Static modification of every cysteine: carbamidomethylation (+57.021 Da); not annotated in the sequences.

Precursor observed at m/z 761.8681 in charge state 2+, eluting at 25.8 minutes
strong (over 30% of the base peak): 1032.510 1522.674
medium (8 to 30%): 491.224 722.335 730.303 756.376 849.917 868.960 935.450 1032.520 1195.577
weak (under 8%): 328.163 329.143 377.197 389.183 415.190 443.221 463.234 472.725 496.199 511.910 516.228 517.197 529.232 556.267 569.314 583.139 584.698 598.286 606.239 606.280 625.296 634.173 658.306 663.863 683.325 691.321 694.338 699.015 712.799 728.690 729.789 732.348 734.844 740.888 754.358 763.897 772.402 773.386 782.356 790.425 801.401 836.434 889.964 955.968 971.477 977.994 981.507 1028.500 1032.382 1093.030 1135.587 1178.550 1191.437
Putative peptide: AAGQYPSETVAAMAR
Confidence in the match: 0.70
Alternatives: none
Observed mass: 1521.722 Da
Annotated peaks:
m/z 328.163: b4
m/z 377.197: y3
m/z 389.183: int. QYP
m/z 491.224: b5
m/z 598.286: y11^2+
m/z 935.450: y9
m/z 1032.510: y10
m/z 1178.550: y11-NH3
m/z 1195.577: y11

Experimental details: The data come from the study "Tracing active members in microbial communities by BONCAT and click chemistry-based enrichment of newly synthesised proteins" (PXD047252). Species listed for the study: Saccharomyces cerevisiae and Escherichia coli str. K-12 substr. W3110. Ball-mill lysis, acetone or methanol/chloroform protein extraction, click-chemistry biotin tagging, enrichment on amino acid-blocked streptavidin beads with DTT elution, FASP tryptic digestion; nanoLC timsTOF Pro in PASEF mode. Sample details: extract: newly synthesised protein eluate (amino acid-blocked streptavidin beads). Proteins were subjected to digestion with trypsin. MS instrument: Bruker Daltonics timsTOF series.